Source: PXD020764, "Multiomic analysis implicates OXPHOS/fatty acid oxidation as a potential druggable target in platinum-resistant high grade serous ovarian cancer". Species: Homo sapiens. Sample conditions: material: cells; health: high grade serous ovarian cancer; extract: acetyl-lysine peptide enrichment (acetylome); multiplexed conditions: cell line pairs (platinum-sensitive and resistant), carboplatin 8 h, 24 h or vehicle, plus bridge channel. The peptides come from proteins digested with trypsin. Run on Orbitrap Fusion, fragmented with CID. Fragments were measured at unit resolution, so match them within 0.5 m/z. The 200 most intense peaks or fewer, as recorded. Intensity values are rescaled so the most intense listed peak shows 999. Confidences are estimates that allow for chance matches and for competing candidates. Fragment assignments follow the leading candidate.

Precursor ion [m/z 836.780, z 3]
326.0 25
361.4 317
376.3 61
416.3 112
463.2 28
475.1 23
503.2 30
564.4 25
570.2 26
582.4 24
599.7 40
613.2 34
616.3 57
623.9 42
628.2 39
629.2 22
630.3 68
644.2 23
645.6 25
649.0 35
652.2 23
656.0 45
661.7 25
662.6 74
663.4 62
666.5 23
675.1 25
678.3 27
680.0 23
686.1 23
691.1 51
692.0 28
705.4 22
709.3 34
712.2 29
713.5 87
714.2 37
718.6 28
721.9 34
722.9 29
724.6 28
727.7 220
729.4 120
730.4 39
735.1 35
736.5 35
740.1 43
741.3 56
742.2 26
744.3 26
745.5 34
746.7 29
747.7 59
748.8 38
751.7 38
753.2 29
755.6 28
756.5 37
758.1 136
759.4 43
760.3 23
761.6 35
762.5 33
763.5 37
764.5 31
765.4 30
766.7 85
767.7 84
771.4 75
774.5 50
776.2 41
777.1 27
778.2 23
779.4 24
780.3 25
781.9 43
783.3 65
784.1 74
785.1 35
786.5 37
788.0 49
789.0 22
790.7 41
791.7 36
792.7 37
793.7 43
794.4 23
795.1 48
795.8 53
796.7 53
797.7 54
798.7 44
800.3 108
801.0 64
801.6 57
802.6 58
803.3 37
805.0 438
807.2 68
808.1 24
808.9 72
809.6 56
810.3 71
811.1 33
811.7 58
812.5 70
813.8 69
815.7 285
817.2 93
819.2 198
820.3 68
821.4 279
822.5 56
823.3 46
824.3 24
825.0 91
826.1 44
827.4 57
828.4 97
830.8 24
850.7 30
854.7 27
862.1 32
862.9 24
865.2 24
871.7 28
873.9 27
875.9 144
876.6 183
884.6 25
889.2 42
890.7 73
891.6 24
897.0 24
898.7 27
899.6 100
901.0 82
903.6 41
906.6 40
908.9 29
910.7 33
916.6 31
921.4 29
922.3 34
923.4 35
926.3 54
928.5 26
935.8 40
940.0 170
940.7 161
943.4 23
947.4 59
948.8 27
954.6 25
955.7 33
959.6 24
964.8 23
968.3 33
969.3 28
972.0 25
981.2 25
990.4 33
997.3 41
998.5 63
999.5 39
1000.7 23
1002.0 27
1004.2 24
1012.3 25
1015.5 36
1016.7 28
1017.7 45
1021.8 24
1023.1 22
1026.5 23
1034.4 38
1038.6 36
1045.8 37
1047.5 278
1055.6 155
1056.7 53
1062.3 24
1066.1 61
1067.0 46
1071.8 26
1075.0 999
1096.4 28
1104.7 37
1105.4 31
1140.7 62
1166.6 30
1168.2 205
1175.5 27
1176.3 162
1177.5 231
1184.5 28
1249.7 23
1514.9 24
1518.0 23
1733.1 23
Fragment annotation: y3 = 361.4; b2 = 416.3; b3 = 503.2; y6 = 630.3; b11++ = 727.7; b5 = 729.4; b5 isotope = 730.4; y7 = 758.1; b6 = 800.3; y14++ = 805.0; b14++ = 875.9; b7 = 899.6; b15++ = 940.0; y19++ = 1047.5; y10 = 1055.6; y10 isotope = 1056.7; b18++ = 1075.0; y11 = 1184.5
Peptide: (tmt)-ADSLLAVVK(ac)REPAEQPGDGER
Estimated probability: 99%
Mods: a TMT 6/10/11-plex tag on the N-terminus and acetylation on K9; Molecular formula: C104[13C]4H179N30[15N]O37; Theoretical neutral mass: 2507.3183 Da; Intensity explained: 29%; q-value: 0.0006; Order not shown by the fragments: A1-D2, V8-R10, P12-E14, P16-D18, G19-R21